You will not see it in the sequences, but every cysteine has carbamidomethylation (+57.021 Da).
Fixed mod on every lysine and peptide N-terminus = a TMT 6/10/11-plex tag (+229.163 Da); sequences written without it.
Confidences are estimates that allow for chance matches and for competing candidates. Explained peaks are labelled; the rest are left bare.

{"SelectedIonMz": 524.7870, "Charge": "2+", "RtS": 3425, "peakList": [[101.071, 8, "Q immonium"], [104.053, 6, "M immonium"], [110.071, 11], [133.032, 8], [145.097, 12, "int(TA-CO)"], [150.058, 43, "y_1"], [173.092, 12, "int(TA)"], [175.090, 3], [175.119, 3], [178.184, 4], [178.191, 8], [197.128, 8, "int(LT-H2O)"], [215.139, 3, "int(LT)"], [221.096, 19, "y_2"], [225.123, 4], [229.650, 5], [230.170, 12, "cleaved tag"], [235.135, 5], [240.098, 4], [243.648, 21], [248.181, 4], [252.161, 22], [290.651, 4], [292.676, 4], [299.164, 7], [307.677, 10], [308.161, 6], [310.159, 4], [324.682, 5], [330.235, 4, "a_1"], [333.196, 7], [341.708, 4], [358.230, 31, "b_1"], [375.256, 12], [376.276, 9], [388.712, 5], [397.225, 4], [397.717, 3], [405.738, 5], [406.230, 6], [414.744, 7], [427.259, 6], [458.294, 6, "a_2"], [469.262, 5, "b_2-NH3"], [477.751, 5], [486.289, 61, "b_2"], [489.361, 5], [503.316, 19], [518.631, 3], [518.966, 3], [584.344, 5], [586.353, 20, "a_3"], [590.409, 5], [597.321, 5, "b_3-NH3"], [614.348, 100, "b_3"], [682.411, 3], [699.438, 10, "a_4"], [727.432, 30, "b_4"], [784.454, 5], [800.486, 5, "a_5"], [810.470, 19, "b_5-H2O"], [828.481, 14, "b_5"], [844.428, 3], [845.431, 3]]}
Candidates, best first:
1. QQQLTAM - 0.99
PTMs: only the fixed ones; Chemical formula: C41[13C]4H78N11[15N]O14S; Monoisotopic mass: 1047.5586 Da; Precursor mass error: +0.8 ppm; Explained intensity: 62%; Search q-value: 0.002; Measured neutral mass: 1047.559 Da

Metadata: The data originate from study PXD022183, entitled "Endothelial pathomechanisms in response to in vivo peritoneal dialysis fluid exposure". The sample comes from Homo sapiens. Micro-dissected arteriolar rings lysed in urea/thiourea/CHAPS buffer, FASP tryptic digestion, TMT 10-plex labelling, pooled, high-pH reverse-phase offline fractionation, low-pH nano-LC-MS/MS with data-dependent top-15 HCD on Orbitrap. The protein sample was treated with trypsin for digestion. These are HCD spectra acquired on Q Exactive.